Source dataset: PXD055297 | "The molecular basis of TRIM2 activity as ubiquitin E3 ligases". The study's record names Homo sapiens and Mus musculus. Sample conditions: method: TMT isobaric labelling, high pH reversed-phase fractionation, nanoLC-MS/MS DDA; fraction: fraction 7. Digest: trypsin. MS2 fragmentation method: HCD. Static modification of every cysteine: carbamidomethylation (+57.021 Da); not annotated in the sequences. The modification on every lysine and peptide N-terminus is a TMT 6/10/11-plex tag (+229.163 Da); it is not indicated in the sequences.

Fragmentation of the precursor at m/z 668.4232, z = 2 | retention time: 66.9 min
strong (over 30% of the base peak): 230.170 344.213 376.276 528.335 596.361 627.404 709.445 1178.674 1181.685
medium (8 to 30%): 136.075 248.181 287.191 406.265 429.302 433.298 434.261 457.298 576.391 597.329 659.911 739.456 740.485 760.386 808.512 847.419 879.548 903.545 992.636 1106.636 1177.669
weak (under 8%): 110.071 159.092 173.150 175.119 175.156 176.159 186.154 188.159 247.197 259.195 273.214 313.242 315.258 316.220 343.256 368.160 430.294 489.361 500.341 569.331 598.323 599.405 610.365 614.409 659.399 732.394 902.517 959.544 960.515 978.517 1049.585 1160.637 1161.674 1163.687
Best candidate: NLAVLYGK
Reliability: firm
Precursor error: -0.7 ppm; Share of listed intensity explained: 60%; Bonds covered: 7 of 7; Cleavage: one end was not made by the enzyme; Order not shown by the fragments: none
Explained peaks:
376.276  y1
433.298  y2
596.361  y3
709.445  y4
808.512  y5
879.548  y6
992.636  y7
344.213  b1
457.298  b2
528.335  b3
627.404  b4
740.485  b5
903.545  b6
316.220  a1
429.302  a2
500.341  a3
599.405  a4
659.911  precursor-NH3^2+
136.075  imm Y
230.170  whole tag